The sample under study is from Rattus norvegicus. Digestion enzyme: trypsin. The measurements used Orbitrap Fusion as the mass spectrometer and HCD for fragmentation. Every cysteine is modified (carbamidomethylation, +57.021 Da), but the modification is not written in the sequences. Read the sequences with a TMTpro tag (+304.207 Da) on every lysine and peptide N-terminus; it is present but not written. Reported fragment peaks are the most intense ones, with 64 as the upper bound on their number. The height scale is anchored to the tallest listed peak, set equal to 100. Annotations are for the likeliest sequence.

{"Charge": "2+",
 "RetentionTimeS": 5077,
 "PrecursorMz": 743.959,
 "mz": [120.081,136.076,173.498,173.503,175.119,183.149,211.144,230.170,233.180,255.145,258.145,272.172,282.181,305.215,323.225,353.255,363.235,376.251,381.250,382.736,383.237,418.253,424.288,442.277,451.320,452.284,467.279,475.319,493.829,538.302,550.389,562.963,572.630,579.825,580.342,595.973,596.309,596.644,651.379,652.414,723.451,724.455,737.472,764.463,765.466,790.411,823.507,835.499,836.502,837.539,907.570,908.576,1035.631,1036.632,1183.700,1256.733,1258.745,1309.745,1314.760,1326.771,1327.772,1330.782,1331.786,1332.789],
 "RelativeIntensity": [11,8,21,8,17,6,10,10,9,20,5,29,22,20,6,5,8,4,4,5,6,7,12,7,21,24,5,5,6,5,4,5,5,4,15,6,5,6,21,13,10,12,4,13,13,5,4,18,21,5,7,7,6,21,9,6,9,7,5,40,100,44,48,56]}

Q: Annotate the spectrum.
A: 120.08 is immonium F; 175.12 is y1; 255.15 is y2-NH3; 272.17 is y2; 282.18 is int. IAP; 305.22 is intact tag; 381.25 is int. PLAV; 424.29 is a1; 442.28 is y4; 452.28 is b1; 580.34 is b2; 651.38 is b3; 652.41 is y6; 723.45 is y7; 764.46 is b4; 835.50 is b5; 907.57 is y9; 908.58 is y9 iso1; 1035.63 is y10

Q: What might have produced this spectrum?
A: FQAIAPLAVPR, probability 99%